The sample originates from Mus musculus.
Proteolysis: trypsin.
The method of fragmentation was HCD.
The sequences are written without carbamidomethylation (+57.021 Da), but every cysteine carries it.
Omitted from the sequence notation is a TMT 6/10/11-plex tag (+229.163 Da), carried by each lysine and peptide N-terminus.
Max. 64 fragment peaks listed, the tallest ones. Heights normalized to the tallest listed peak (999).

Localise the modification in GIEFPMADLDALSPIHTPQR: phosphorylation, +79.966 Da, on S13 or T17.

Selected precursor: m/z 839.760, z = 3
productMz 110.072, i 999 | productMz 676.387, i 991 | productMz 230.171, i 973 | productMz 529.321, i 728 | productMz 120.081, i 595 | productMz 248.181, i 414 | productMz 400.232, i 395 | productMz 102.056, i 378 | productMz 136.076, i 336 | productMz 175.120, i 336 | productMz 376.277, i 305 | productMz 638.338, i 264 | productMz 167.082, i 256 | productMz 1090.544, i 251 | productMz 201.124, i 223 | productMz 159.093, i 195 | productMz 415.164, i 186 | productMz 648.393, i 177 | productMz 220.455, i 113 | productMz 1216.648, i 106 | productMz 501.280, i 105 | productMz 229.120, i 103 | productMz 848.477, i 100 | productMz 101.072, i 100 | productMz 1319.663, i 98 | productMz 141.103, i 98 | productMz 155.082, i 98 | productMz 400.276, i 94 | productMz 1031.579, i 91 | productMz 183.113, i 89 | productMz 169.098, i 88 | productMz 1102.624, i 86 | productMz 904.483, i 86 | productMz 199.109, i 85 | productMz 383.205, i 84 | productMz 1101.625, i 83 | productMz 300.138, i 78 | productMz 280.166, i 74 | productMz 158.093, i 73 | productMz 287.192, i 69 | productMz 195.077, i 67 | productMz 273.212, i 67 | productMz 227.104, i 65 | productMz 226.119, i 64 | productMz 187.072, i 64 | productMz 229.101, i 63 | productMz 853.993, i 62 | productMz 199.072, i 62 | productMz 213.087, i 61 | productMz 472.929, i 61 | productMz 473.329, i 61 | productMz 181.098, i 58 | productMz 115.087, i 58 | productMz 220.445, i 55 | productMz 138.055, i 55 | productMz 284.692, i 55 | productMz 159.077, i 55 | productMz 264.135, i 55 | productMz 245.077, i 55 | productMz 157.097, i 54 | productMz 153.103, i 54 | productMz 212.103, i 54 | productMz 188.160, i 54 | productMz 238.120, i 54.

y4 at 501.280, y5 at 638.338 and y7 at 848.477 will fit S13 but will not fit T17. The modification lies on S13, hence GIEFPMADLDALS[+79.9663]PIHTPQR.

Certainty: 99%
Interpreted peaks: 101.072 -> Imm-Q; 102.056 -> Imm-E; 110.072 -> Imm-H; 120.081 -> Imm-F; 158.093 -> y1-17; 159.077 -> int AD-28; 175.120 -> y1; 181.098 -> int TP-18; 187.072 -> int AD; 199.109 -> int TP; 201.124 -> int DL-28; 226.119 -> int PQ; 229.101 -> int PM; 229.120 -> int DL; 230.171 -> tag ion; 287.192 -> b1; 300.138 -> int PMA; 383.205 -> y3-17; 400.232 -> y3; 400.276 -> b2; 415.164 -> int PMAD; 501.280 -> y4; 529.321 -> b3; 638.338 -> y5; 648.393 -> a4; 676.387 -> b4; 848.477 -> y7; 904.483 -> b6; 1090.544 -> b8; 1101.625 -> y10-98; 1102.624 -> y10-98+i; 1216.648 -> y11-98